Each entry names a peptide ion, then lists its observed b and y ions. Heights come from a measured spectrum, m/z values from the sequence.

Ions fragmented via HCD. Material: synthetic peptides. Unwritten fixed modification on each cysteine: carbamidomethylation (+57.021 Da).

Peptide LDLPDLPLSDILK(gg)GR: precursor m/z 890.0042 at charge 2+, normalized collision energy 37
175.119	2	y1
229.118	10	b2
232.140	5	y2
342.202	4	b3
439.255	4	b4
474.278	5	y3
554.282	9	b5
556.825	5	y9^2
587.362	6	y4
613.367	1	y10^2
667.366	1	b6
700.446	18	y5
719.407	1	y12^2
815.473	7	y6
902.505	19	y7
1015.589	10	y8
1112.642	100	y9
1225.726	11	y10
1340.753	7	y11
1437.806	14	y12

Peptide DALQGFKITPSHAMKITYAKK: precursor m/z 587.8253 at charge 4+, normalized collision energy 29
147.113	58	y1
187.071	50	b2
275.208	17	y2
300.155	17	b3
458.924	17	y12^3
579.811	17	b11^2
595.839	17	y10^2
610.356	8	y5
641.029	50	y17^3
683.715	58	y18^3
687.882	67	y12^2
721.410	100	y19^3
738.406	33	y13^2
760.399	17	b7
794.948	33	y14^2

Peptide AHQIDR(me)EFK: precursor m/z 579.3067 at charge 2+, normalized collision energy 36
147.113	6	y1
209.103	100	b2
294.181	7	y2
337.162	19	b3
432.720	2	b7^2
475.259	2	y7^2
543.788	26	y8^2
565.273	2	b5
593.341	16	y4
708.367	12	y5
821.452	51	y6
864.432	4	b7
949.510	85	y7

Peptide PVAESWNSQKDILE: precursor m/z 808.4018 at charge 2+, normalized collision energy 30
148.060	9	y1
197.128	50	b2
261.145	32	y2
268.166	32	b3
374.229	1	y3
397.208	27	b4
484.240	12	b5
564.278	1	b10^2
617.350	11	y5
621.791	100	b11^2
670.320	8	b6
678.333	24	b12^2
734.875	5	b13^2
745.409	3	y6
784.362	5	b7
832.441	6	y7
871.394	3	b8
946.484	7	y8
999.453	4	b9
1127.548	2	b10
1132.563	6	y9
1219.595	8	y10
1242.575	11	b11
1348.638	4	y11
1355.659	9	b12
1419.675	11	y12
1518.743	2	y13

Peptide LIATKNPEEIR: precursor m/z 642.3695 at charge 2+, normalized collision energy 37
175.119	30	y1
227.175	49	b2
288.203	31	y2
298.213	10	b3
322.174	2	y5^2
399.260	3	b4
417.246	12	y3
443.243	6	y7^2
493.767	3	y8^2
529.285	9	y9^2
546.288	3	y4
585.828	6	y10^2
641.398	3	b6
643.341	100	y5
757.384	77	y6
885.479	36	y7
986.527	40	y8
1057.564	79	y9
1170.648	3	y10

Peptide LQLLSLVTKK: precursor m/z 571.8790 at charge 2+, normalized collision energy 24
147.113	7	y1
242.150	82	b2
275.208	2	y2
355.234	28	b3
376.255	6	y3
451.308	7	y8^2
468.318	5	b4
475.324	4	y4
515.337	18	y9^2
555.350	2	b5
588.408	4	y5
668.434	2	b6
675.440	31	y6
767.503	2	b7
788.524	39	y7
901.608	100	y8
996.645	2	b9
1029.667	2	y9

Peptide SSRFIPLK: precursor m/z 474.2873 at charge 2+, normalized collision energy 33
147.113	50	y1
260.197	8	y2
296.166	7	b5^2
331.172	4	b3
344.692	34	b6^2
357.250	25	y3
478.241	18	b4
591.325	100	b5
617.402	1	y5
688.378	5	b6
801.462	40	b7

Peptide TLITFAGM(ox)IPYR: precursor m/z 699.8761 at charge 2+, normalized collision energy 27
175.119	3	y1
215.139	100	b2
328.223	22	b3
338.182	1	y2
429.271	15	b4
435.235	34	y3
485.744	13	y8^2
536.268	7	y9^2
548.319	9	y4
576.339	2	b5
592.810	7	y10^2
647.376	3	b6
695.354	6	y5
704.398	1	b7
752.376	64	y6
823.413	73	y7
851.433	4	b8
964.517	2	b9
970.482	62	y8
1071.529	100	y9
1184.613	31	y10

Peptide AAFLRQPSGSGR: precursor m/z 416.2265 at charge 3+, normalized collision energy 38
143.081	38	b2
175.119	33	y1
232.140	8	y2
280.643	7	y6^2
290.150	6	b3
319.172	8	y3
376.194	41	y4
422.723	40	y8^2
463.226	41	y5
479.265	82	y9^2
552.799	100	y10^2
559.335	8	b5
560.279	81	y6
588.318	28	y11^2
687.394	4	b6
688.337	22	y7

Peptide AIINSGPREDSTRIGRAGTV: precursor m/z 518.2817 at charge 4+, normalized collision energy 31
185.128	18	b2
298.213	3	b3
505.606	11	y14^3
524.613	25	y15^3
553.624	47	y16^3
591.638	96	y17^3
617.998	2	b18^3
629.333	100	y18^3
667.027	1	y19^3
786.416	1	y15^2
829.932	1	y16^2

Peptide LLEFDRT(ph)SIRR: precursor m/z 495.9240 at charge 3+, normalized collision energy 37
175.119	100	y1
227.175	23	b2
266.172	7	y4^2
356.218	8	b3
434.729	12	y6^2
531.336	6	y4
565.777	3	y8^2
686.840	3	y10^2

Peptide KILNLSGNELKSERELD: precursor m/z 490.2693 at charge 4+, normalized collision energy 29
134.045	7	y1
235.160	1	b4^2
242.186	4	b2
247.129	2	y2
335.218	4	b6^2
355.270	8	b3
438.725	4	y7^2
459.560	3	y12^3
469.313	33	b4
495.267	11	y8^2
497.255	1	y13^3
532.273	3	y4
559.788	8	y9^2
582.397	24	b5
616.810	14	y10^2
645.320	100	y11^2
661.315	3	y5
688.836	92	y12^2
745.378	4	y13^2
748.347	18	y6
876.442	8	y7
989.526	3	y8

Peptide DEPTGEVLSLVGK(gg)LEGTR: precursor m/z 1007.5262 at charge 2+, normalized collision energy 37
175.119	13	y1
245.077	10	b2
276.167	2	y2
333.188	23	y3
342.130	5	b3
462.231	11	y4
500.199	5	b5
575.315	12	y5
629.241	17	b6
728.310	6	b7
817.453	9	y6
874.474	74	y7
973.543	53	y8
1086.627	38	y9
1173.659	100	y10
1286.743	78	y11
1385.811	37	y12
1514.854	8	y13
1571.875	17	y14
1672.923	6	y15
1769.976	4	y16